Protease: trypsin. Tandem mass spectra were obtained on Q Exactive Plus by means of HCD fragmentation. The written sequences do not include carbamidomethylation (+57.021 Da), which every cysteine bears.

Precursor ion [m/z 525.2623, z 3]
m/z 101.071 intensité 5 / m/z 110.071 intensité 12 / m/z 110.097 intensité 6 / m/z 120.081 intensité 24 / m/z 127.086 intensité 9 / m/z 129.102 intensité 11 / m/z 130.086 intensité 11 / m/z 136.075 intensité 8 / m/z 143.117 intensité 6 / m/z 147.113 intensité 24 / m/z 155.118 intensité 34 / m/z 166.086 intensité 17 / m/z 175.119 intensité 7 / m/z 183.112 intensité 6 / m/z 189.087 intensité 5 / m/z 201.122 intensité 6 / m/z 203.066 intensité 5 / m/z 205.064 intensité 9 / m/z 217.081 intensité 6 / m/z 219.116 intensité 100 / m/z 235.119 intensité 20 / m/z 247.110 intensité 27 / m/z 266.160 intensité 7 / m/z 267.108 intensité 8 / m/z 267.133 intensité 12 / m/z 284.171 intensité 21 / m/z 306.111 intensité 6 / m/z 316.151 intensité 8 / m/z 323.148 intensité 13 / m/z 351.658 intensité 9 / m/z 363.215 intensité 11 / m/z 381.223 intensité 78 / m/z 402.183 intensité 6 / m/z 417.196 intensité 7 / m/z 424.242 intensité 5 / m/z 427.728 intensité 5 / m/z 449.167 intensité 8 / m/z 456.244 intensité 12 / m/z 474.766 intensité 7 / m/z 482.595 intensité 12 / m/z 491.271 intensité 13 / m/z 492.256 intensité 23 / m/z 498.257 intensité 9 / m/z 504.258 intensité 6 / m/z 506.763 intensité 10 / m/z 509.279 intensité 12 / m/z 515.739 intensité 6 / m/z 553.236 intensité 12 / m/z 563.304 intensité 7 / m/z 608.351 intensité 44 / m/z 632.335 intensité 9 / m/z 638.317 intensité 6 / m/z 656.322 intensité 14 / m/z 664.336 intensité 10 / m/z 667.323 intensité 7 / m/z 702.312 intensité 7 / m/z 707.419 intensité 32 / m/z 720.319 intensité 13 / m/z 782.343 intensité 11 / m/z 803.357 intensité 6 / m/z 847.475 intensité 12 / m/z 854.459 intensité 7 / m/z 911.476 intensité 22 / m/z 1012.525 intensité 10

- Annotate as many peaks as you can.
  147.113 is y1 | 284.171 is y2 | 381.223 is y3 | 509.279 is y4 | 608.351 is y5 | 707.419 is y6 | 854.459 is y7 | 427.728 is y7^2 | 911.476 is y8 | 456.244 is y8^2 | 1012.525 is y9 | 506.763 is y9^2 | 563.304 is y10^2 | 664.336 is y12^2 | 247.110 is b2 | 449.167 is b4 | 720.319 is b7 | 129.102 is y1-H2O | 130.086 is y1-NH3 | 266.160 is y2-H2O | 363.215 is y3-H2O | 491.271 is y4-H2O | 492.256 is y4-NH3 | 847.475 is y8-CH4SO | 424.242 is y8-CH4SO^2 | 474.766 is y9-CH4SO^2 | 498.257 is y9-NH3^2 | 632.335 is y12-CH4SO^2 | 183.112 is b2-CH4SO | 656.322 is b7-CH4SO | 702.312 is b7-H2O | 803.357 is b8-CH4SO | 219.116 is a2 | 203.066 is int SD | 205.064 is int GM[Oxidation] | 235.119 is int PH | 306.111 is int TGM[Oxidation] | 316.151 is int SDL | 417.196 is int SDLT | 101.071 is imm Q | 110.071 is imm H

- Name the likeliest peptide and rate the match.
  M[Oxidation]VSDLTGM[Oxidation]VVQPHK
Conf.: 99%